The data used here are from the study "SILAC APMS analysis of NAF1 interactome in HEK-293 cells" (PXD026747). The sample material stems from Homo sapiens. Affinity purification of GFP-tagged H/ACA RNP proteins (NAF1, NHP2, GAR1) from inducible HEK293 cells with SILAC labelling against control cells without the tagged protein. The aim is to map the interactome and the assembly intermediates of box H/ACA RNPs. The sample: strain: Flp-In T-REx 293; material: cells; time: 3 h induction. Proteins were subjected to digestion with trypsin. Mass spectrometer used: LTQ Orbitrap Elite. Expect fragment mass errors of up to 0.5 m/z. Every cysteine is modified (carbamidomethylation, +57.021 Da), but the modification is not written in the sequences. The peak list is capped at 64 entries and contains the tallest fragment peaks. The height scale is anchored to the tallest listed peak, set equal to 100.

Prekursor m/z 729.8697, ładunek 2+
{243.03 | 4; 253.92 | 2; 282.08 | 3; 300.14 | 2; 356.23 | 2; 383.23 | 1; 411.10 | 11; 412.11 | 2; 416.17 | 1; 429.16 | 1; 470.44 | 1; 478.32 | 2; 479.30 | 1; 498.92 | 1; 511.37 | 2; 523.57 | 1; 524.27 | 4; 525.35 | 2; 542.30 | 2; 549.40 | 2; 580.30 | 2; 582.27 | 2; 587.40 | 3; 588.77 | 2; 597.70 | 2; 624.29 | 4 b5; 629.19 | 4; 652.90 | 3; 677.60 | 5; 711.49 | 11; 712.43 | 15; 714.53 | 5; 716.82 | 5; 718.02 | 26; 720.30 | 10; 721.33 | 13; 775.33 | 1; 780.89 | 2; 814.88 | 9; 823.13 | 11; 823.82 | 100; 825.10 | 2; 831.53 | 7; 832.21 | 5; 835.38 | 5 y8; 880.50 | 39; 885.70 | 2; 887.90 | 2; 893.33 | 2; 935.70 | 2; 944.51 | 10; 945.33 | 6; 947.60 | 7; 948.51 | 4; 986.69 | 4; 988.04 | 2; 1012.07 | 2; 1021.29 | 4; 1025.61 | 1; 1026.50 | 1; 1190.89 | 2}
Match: MHNQIPQVTSDGK[Label:2H(4)]
Conf.: about even, 40%
Precursor neutral mass: 1457.725 Da